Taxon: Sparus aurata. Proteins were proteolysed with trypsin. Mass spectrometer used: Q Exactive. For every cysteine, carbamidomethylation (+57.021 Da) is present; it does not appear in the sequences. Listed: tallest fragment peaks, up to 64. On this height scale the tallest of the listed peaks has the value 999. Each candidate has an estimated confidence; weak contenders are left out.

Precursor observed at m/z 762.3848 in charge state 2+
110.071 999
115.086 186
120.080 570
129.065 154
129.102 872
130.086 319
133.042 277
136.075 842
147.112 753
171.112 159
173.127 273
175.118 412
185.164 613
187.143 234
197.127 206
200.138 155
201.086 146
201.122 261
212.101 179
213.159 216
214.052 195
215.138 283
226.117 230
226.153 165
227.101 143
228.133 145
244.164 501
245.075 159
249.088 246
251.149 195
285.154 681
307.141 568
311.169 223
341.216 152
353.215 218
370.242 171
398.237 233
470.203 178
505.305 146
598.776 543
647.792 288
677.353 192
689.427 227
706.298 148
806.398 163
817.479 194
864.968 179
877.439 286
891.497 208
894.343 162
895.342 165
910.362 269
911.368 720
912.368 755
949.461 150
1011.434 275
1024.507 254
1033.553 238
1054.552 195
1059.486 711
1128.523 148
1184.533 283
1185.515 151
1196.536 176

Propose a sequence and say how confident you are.
LTLHGLQQYYCK
Reliability: 0.99
Other candidates: none

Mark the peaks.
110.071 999 imm(H)
115.086 186 unknown
120.080 570 unknown
129.065 154 unknown
129.102 872 y1-H2O
130.086 319 y1-NH3
133.042 277 imm(C(cam))
136.075 842 imm(Y)
147.112 753 y1
171.112 159 unknown
173.127 273 unknown
175.118 412 unknown
185.164 613 unknown
187.143 234 a2
197.127 206 b2-H2O
200.138 155 unknown
201.086 146 unknown
201.122 261 unknown
212.101 179 unknown
213.159 216 unknown
214.052 195 unknown
215.138 283 b2
226.117 230 unknown
226.153 165 unknown
227.101 143 unknown
228.133 145 unknown
244.164 501 unknown
245.075 159 unknown
249.088 246 unknown
251.149 195 unknown
285.154 681 unknown
307.141 568 y2
311.169 223 unknown
341.216 152 unknown
353.215 218 unknown
370.242 171 unknown
398.237 233 unknown
470.203 178 y3
505.305 146 unknown
598.776 543 y9++
647.792 288 unknown
677.353 192 unknown
689.427 227 unknown
706.298 148 unknown
806.398 163 unknown
817.479 194 unknown
864.968 179 unknown
877.439 286 unknown
891.497 208 b8
894.343 162 unknown
895.342 165 unknown
910.362 269 unknown
911.368 720 unknown
912.368 755 unknown
949.461 150 unknown
1011.434 275 unknown
1024.507 254 unknown
1033.553 238 unknown
1054.552 195 b9
1059.486 711 y8
1128.523 148 unknown
1184.533 283 unknown
1185.515 151 unknown
1196.536 176 y9
Further peaks fit a co-eluting peptide: VIQCFAETGQFPK/2 at m/z 762.88, with 213.159 is b2, 244.164 is y2, 341.216 is b3, 677.353 is y6, 806.398 is y7, 877.439 is y8, 1024.507 is y9, 1184.533 is y10